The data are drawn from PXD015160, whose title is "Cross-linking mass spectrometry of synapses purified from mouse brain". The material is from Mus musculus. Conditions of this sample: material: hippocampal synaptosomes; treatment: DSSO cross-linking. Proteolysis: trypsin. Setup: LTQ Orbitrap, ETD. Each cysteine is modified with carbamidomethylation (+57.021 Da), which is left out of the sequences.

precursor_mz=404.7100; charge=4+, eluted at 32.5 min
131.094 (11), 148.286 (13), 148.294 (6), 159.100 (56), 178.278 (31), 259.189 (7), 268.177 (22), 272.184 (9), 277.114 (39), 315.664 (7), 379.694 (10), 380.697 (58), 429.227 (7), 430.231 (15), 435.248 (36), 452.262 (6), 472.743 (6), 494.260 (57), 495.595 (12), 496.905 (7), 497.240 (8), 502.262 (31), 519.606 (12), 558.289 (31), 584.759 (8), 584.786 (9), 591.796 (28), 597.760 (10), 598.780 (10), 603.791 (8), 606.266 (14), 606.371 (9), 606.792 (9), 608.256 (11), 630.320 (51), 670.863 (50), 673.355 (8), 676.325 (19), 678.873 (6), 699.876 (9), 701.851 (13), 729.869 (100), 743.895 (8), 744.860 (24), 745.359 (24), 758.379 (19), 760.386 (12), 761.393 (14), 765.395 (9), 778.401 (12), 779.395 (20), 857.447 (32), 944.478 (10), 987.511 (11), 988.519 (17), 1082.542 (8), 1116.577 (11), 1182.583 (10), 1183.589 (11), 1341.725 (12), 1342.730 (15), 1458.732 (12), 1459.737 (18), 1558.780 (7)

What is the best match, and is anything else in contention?
- DSGKPQQVSHTYIR	99%

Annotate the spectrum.
| m/z | ion |
|---|---|
| 729.869 | c13(2+) |
| 380.697 | z6(2+) |
| 494.260 | z8(2+) |
| 159.100 | z1 |
| 630.320 | c6 |
| 670.863 | z11(2+) |
| 277.114 | c3 |
| 435.248 | z3 |
| 857.447 | c8 |
| 502.262 | c5 |
| 558.289 | z9(2+) |
| 591.796 | c11(2+) |
| 758.379 | c7 |
| 1459.737 | c13 isotope |
| 988.519 | z8+H |
| 1342.730 | z11+H isotope |
| 430.231 | z7(2+) |
| 761.393 | z6+H |
| 495.595 | z13(3+) |
| 1341.725 | z11+H |
| 1458.732 | c13 |
| 760.386 | z6 |
| 987.511 | z8 |
| 1116.577 | z9+H |
| 1183.589 | c11 isotope |
| 944.478 | c9 |
| 379.694 | c7(2+) |
| 1182.583 | c11 |
| 272.184 | z2 |
| 673.355 | z5 |
| 429.227 | c8(2+) |
| 315.664 | c6(2+) |
| 472.743 | c9(2+) |